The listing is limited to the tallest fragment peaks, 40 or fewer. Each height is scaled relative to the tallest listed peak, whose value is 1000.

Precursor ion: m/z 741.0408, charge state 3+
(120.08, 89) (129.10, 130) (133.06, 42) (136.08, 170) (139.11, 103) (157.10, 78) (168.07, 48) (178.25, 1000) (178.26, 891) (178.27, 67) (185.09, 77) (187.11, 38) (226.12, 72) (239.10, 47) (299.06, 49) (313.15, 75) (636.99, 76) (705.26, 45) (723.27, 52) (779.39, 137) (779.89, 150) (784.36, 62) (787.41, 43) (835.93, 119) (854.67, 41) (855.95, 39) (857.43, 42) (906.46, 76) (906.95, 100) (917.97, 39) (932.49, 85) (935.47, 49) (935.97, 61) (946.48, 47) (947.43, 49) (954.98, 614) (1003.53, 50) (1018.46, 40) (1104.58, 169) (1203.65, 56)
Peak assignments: 239.10 -> y2; 932.49 -> y8; 1003.53 -> y9; 1104.58 -> y10; 1203.65 -> y11; 906.46 -> y16^2; 954.98 -> y17^2; 636.99 -> y17^3; 185.09 -> b2; 313.15 -> b3; 784.36 -> b7; 947.43 -> b8; 1018.46 -> b9; 935.47 -> b17^2; 157.10 -> a2; 136.08 -> imm. Y; 906.95 -> y16^2 M+1; 935.97 -> b17^2 M+1
Call: SPQPPYNYAVTASSRIHIYG (very high)
Modified residues: none
Monoisotopic mass: 2220.0964 Da
Error: +1.9 ppm
Explained intensity: 37%
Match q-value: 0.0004
Taxon: Homo sapiens
Stretches of unproven order: S1-P2, P5-N7, S13-H17, Y19-G20

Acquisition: The sample was sourced from Homo sapiens. Sample details: material: brain tumor tissue; clinical group: medulloblastoma; extract: HLA class II immunoprecipitation (Tü39 and L243). Enzyme: none (no digestion step). How were the spectra acquired? On Orbitrap Fusion Lumos, using HCD.